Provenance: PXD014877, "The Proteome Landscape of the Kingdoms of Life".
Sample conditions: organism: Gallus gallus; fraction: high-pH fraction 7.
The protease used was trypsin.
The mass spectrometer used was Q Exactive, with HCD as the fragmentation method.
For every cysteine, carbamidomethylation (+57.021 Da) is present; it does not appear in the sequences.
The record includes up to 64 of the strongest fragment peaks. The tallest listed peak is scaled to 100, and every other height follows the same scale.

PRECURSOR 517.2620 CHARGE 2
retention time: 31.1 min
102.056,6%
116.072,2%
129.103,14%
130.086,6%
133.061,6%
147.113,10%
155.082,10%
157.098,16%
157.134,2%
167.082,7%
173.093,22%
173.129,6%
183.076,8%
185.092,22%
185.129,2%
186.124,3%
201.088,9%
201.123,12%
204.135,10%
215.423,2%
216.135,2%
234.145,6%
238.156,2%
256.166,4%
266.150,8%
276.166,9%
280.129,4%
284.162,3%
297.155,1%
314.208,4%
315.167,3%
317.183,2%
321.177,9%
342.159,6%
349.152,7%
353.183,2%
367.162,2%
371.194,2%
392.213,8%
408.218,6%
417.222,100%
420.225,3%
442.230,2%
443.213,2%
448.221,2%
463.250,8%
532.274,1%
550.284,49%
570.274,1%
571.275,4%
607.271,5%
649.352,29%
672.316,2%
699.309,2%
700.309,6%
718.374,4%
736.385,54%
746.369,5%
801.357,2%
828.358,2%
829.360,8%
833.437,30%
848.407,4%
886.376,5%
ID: EAPSVSAASSK
Estimated confidence: 99%
Mods: none | Calculated mass: 1032.5088 Da | Mass error: +0.7 ppm | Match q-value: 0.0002 | Taxon: Gallus gallus | Neutral mass: 1032.509 Da | Order taken from the database: E1-A2
Explained peaks: a(1) (102.056); y(1)-H2O (129.103); y(1)-NH3 (130.086); y(1) (147.113); int PS-CO (157.098); int PS-H2O (167.082); a(2) (173.093); b(2)-H2O (183.076); int PS (185.092); b(2) (201.088); y(2)-H2O (216.135); y(2) (234.145); int PSV-H2O (266.150); b(3)-H2O (280.129); int PSV (284.162); y(3) (321.177); b(4)-H2O (367.162); int PSVS (371.194); y(4) (392.213); y(9)-H2O++ (408.218); y(9)++ (417.222); int PSVSA (442.230); y(5) (463.250); y(6)-H2O (532.274); y(6) (550.284); b(6) (571.275); y(7) (649.352); y(8)-H2O (718.374); y(8) (736.385); y(9) (833.437)